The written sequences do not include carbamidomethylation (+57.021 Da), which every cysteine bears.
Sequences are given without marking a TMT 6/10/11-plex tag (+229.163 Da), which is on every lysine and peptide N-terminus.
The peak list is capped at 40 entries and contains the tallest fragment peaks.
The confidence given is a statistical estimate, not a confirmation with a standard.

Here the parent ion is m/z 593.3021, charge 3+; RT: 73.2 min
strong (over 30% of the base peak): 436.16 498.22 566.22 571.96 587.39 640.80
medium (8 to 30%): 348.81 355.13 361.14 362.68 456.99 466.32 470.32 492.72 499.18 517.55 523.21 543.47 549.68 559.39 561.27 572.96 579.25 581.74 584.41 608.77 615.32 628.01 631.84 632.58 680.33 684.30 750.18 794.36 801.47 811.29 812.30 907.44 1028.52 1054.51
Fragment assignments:
m/z 361.14: b1
m/z 362.68: b4++
m/z 436.16: b5++
m/z 466.32: y3
m/z 470.32: a2
m/z 492.72: b6++
m/z 498.22: b2
m/z 499.18: b2 iso1
m/z 549.68: b7++
m/z 561.27: y4-H2O
m/z 579.25: y4
m/z 587.39: parent-H2O+++
m/z 640.80: y10++
m/z 680.33: y5
m/z 794.36: y6
m/z 907.44: y7
m/z 1054.51: y8
Possible peptides:
1. MHPEM[Oxidation]LNTLYQR - 0.99
Modified residues: oxidation on M5
Chemical formula: C74[13C]4H125N20[15N]O22S2
Monoisotopic mass: 1776.8854 Da
Matched intensity: 56%
Bonds covered: 8 of 11
Organism: Paratrimastix pyriformis
Precursor neutral mass: 1776.884 Da
Residues the ladder does not order: P3-E4, Y10-R12

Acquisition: The sample is from Paratrimastix pyriformis. Conditions of this sample: material: cells; tmt channels: differential centrifugation subcellular fractions (LOPIT). The proteins had been digested by trypsin. Fragmentation by CID; spectra measured on Orbitrap Fusion. Low-resolution MS/MS; allow 0.5 m/z on fragment masses.